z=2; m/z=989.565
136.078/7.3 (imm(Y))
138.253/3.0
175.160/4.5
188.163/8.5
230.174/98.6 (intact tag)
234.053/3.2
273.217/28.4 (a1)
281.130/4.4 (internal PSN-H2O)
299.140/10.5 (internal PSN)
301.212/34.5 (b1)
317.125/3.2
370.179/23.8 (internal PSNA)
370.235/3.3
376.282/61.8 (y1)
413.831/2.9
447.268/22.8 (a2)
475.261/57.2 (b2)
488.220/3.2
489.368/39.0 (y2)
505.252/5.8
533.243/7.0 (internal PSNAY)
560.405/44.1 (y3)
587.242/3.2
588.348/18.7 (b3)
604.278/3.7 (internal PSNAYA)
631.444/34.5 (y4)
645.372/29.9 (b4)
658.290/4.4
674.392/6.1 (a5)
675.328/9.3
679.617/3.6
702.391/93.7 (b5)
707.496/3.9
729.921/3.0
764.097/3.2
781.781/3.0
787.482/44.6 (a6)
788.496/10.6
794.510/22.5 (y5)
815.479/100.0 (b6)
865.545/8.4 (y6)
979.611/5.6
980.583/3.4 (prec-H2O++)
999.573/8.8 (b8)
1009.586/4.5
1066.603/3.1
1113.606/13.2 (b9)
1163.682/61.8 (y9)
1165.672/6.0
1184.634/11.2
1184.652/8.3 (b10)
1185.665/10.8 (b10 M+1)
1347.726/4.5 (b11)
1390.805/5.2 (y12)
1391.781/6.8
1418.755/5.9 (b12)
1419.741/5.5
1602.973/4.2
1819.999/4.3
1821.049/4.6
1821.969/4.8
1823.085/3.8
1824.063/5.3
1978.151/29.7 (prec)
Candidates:
1) [+229.1629]-AC[+71.0371]LGGLPSNAYAAIK[+229.1629] (very high, 99%)
Chemical formula: C83[13C]8H150N20[15N]2O24S
Monoisotopic mass: 1977.1123 Da
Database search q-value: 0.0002
Protein match: Cathepsin F (Ctsf, Q9R013)
Location: 310-324
Organism: Mus musculus
Stretches of unproven order: P7-S8

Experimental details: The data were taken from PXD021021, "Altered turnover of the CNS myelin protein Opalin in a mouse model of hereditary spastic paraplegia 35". The biological source of the sample is Mus musculus. Digestion was done with trypsin. Mass spectrometer: LTQ Orbitrap Velos. Peaks come from MaxQuant's processed lists, in which most multiply charged fragments are given as 1+.